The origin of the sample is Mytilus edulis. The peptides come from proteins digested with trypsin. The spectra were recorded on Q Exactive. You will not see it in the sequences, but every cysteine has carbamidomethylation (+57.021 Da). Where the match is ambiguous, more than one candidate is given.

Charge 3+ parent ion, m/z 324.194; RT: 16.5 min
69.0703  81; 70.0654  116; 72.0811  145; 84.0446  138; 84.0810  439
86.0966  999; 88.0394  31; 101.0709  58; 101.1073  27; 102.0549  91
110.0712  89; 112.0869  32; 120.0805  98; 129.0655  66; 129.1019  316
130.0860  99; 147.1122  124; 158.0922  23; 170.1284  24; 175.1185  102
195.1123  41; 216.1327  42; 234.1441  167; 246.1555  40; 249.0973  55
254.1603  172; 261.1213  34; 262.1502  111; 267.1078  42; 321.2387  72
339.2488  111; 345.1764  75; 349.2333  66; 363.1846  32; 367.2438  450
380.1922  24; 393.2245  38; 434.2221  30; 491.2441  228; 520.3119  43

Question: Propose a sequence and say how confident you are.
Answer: RPIIGAESK - 0.99

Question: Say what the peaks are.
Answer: 86.0966 [imm(L/I)]; 367.2438 [b3]; 84.0810 [imm(K-NH3)]; 129.1019 [y1-H2O]; 491.2441 [y5]; 254.1603 [b2]; 234.1441 [y2]; 84.0446 [imm(E-H2O)]; 147.1122 [y1]; 70.0654 [imm(P)]; 339.2488 [a3]; 175.1185 [b3-H2O^2+]; 130.0860 [y1-NH3]; 102.0549 [imm(E)]; 345.1764 [y3-H2O]; 129.0655 [int(GA)]; 349.2333 [b3-H2O]; 101.0709 [int(GA-CO)]; 216.1327 [y2-H2O]; 112.0869 [imm(R-NH3)]; 363.1846 [y3]; 434.2221 [y4]; 101.1073 [imm(K)]

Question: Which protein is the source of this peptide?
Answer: Fibronectin type-III domain-containing protein (MEDL_14975, A0A8S3R119), residues 405 to 413.

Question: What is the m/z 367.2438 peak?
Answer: The ion b3 gives the peak at m/z 367.2438; it corresponds to the first 3 residues (RPI), charge 1+.